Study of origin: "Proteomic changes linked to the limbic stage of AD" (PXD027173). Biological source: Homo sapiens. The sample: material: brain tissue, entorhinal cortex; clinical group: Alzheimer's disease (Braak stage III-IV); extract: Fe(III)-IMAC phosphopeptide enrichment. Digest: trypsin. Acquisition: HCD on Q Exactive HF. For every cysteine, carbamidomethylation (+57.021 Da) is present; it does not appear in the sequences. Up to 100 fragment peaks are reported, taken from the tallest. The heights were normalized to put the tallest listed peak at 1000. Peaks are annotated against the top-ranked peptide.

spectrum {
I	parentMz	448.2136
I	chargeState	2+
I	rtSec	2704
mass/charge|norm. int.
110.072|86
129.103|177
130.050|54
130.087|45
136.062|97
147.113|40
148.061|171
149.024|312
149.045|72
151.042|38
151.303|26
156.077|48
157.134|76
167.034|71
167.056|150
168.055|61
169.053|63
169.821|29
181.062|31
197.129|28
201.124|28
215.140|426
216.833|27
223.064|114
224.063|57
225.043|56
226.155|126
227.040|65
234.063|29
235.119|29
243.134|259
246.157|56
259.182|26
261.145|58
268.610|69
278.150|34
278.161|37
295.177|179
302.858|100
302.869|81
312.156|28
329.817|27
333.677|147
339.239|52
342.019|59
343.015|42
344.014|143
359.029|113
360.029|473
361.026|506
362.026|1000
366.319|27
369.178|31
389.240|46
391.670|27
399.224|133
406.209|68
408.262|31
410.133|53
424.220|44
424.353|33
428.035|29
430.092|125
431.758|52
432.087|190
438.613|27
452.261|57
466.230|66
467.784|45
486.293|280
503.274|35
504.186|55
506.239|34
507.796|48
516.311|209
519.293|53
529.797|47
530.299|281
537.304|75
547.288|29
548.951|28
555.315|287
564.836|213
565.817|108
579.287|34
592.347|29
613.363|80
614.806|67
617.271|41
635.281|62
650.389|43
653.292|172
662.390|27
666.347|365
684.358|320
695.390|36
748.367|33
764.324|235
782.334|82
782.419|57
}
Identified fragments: 148.061 -> y1 +E, 261.145 -> y2 +L, 389.240 -> y3 +K, 486.293 -> y4 +P, 653.292 -> y5 +S[Phospho], 782.334 -> y6 +E, 391.670 -> y6++, 243.134 -> b2 +IE, 410.133 -> b3 +S[Phospho], 635.281 -> b5 +PK, 748.367 -> b6 +L, 130.050 -> y1-H2O, 555.315 -> y5-H3PO4, 278.161 -> y5-H3PO4++, 684.358 -> y6-H3PO4, 764.324 -> y6-H2O, 312.156 -> b3-H3PO4, 537.304 -> b5-H3PO4, 617.271 -> b5-H2O, 650.389 -> b6-H3PO4, 215.140 -> a2, 399.224 -> p-H3PO4++, 339.239 -> internal PKL, 506.239 -> internal S[Phospho]PKL
Putative peptide: IES[Phospho]PKLE (almost certain, 99%)
Theoretical neutral mass: 894.4100 Da | Intensity explained: 28% | Cleavages seen: 6 of 6 | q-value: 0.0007 | Observed mass: 894.413 Da | Peptide ends: one end was not made by the enzyme | Stretches of unproven order: none